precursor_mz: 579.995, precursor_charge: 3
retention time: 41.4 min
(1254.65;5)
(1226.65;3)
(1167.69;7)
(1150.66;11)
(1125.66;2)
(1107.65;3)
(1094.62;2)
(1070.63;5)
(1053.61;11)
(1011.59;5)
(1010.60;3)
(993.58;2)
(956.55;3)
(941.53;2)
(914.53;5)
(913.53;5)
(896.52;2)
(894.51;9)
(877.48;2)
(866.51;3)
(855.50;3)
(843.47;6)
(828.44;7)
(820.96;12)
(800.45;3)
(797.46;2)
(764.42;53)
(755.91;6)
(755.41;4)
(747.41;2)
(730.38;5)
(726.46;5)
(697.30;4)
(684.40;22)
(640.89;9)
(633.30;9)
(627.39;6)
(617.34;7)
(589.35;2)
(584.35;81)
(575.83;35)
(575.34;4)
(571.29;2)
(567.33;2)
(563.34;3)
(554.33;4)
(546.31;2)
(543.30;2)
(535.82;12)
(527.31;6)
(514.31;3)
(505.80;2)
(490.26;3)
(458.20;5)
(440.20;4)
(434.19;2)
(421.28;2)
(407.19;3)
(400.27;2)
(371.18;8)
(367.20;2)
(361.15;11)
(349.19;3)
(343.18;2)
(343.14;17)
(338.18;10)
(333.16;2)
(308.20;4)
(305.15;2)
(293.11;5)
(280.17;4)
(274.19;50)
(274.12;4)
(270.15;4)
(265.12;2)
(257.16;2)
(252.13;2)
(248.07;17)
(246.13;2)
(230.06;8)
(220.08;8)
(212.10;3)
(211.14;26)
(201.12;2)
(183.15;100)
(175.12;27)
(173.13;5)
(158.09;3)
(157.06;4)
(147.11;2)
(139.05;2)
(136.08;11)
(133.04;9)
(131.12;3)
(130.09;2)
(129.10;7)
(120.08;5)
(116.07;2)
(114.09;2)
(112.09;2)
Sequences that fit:
- PIC[Carbamidomethyl]SLPPLLTRSEVR (confident)
PTMs: carbamidomethylation on C3; Elemental formula: C76H132N22O22S; Calculated mass: 1736.9607 Da; Cleavages seen: 10 of 14; Residues whose order the peaks leave open: P7-L9, T10-R11, S12-E13
Matched peaks: 112.09 Imm-R-NH3, 133.04 Imm-C(cam), 158.09 y1-NH3, 173.13 int(SL-CO), 175.12 y1, 183.15 a2, 201.12 int(SL), 211.14 b2, 220.08 int(C[Carbamidomethyl]S-CO), 230.06 int(C[Carbamidomethyl]S-H2O), 246.13 int(IC[Carbamidomethyl]-CO), 248.07 int(C[Carbamidomethyl]S), 257.16 y2-NH3, 274.12 int(IC[Carbamidomethyl]), 274.19 y2, 308.20 int(LPP), 343.14 int(IC[Carbamidomethyl]S-H2O), 343.18 a3, 361.15 int(IC[Carbamidomethyl]S), 371.18 b3, 421.28 int(LPPL), 440.20 b4-H2O, 458.20 b4, 490.26 y4, 527.31 y9-NH3²⁺, 535.82 y9²⁺, 543.30 a5, 571.29 b5, 575.34 y10-H2O²⁺, 575.83 y10-NH3²⁺, 584.35 y10²⁺, 640.89 y11²⁺, 684.40 y12²⁺, 730.38 y6-NH3, 747.41 y6, 755.41 y13-H2O²⁺, 755.91 y13-NH3²⁺, 764.42 y13²⁺, 820.96 y14²⁺, 843.47 y7-NH3, 956.55 y8-NH3, 1053.61 y9-NH3, 1070.63 y9, 1150.66 y10-NH3, 1167.69 y10

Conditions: Peptide fragmentation: HCD. No biological sample was used; the peptides were synthesised.